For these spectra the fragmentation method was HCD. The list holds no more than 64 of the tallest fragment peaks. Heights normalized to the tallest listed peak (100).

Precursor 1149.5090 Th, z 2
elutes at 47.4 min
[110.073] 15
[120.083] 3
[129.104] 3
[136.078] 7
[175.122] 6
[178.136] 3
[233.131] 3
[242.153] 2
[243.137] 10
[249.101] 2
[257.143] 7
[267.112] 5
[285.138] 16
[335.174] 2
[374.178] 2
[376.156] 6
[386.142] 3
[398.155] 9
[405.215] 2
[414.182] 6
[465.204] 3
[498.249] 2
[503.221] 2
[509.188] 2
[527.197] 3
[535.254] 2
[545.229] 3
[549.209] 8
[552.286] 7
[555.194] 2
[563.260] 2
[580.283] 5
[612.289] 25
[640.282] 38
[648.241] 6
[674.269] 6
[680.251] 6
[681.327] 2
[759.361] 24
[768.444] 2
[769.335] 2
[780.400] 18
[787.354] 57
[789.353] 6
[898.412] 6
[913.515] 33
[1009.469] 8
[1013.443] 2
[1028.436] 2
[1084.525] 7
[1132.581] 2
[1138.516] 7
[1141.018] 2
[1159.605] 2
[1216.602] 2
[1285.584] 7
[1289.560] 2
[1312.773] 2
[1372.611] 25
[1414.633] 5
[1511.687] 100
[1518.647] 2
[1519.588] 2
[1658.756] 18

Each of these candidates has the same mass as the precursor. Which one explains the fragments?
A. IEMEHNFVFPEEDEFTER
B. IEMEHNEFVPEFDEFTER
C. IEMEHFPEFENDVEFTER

C, sequence IEMEHFPEFENDVEFTER. Ion types: b and y; matched: 11 for A, 11 for B and 20 for C.

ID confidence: firm, 99%
Peaks accounted for:
y1+: 175.122
y3+: 405.215
y4+: 552.286
y5+: 681.327
y6+: 780.400
y8+: 1009.469
y9+: 1138.516
y10+: 1285.584
y11+: 1414.633
y12+: 1511.687
y13+: 1658.756
y14++: 898.412
b2+: 243.137
b3+: 374.178
b4+: 503.221
b5+: 640.282
b6+: 787.354
b8+: 1013.443
b10+: 1289.560
b12+: 1518.647
y4-NH3+: 535.254
b6-H2O+: 769.335
a5+: 612.289
a6+: 759.361
p-NH3++: 1141.018
internal EH-H2O: 249.101
internal HF-CO: 257.143
internal EH: 267.112
internal HF: 285.138
internal MEH: 398.155
internal EHF: 414.182
internal EMEH: 527.197
immonium H: 110.073
immonium F: 120.083